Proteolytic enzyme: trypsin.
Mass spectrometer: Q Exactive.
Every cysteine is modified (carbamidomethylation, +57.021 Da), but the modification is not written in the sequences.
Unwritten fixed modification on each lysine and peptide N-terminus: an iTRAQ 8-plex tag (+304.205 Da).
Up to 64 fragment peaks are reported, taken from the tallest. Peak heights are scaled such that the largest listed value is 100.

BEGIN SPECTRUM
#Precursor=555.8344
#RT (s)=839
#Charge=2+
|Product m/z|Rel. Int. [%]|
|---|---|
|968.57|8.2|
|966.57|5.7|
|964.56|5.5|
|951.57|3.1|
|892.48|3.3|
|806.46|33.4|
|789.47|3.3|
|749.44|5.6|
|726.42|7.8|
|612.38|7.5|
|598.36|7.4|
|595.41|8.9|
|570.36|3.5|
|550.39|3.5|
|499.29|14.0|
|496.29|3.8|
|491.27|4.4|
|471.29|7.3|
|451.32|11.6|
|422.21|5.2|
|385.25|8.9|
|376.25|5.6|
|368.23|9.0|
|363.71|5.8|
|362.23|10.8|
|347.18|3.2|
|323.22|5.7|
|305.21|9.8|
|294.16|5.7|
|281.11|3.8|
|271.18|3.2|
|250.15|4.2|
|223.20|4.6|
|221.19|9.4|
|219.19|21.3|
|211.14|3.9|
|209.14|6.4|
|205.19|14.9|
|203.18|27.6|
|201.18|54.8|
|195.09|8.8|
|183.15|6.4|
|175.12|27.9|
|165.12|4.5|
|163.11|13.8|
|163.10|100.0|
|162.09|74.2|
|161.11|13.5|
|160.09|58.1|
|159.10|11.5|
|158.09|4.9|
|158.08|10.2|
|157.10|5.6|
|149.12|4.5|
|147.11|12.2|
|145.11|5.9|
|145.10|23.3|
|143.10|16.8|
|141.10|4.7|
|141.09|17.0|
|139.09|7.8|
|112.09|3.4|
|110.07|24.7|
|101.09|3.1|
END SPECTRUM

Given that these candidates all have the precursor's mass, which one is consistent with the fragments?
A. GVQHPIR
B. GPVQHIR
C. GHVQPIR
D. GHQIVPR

C, sequence GHVQPIR. Matched b and y ion counts: 6 for A, 3 for B, 9 for C and 5 for D.

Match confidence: 98%
Peaks accounted for:
110.07 imm H
112.09 imm R-17
158.09 y1-17
175.12 y1
271.18 y2-17
362.23 b1
363.71 b4^2
368.23 y3-17
385.25 y3
471.29 a2
496.29 y4-17
499.29 b2
570.36 a3
598.36 b3
612.38 y5
726.42 b4
749.44 y6